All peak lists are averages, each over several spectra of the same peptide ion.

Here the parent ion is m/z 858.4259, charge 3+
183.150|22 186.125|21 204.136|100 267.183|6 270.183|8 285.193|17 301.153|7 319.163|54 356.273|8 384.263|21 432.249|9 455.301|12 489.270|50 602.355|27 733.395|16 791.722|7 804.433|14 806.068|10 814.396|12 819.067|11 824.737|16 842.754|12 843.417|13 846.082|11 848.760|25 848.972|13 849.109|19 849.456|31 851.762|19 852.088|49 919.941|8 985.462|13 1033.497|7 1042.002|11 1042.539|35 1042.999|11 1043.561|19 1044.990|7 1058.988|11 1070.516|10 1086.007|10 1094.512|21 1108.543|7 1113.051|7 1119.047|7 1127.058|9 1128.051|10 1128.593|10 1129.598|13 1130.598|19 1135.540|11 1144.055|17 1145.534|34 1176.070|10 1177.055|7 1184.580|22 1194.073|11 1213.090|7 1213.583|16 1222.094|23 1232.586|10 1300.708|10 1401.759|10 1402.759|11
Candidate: KGVVACSAGNHAQGVSLSCAMLGIDGK - probable
Mods: none | Elemental formula: C106H181N33O35S3 | Theoretical neutral mass: 2572.2560 Da | Bonds covered: 11 of 26 | Residues whose order the peaks leave open: K1-G2, C6-C19, G26-K27
Marked peaks: 204.136 -> y2, 319.163 -> y3, 432.249 -> y4, 489.270 -> y5, 602.355 -> y6, 733.395 -> y7, 804.433 -> y8, 186.125 -> b2, 285.193 -> b3, 384.263 -> b4, 455.301 -> b5, 301.153 -> y3-H2O, 267.183 -> b3-H2O, 1177.055 -> b25-NH3^2+, 356.273 -> a4, 270.183 -> int VVA

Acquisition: The sample was prepared from Escherichia coli. Fragmentation was done with HCD.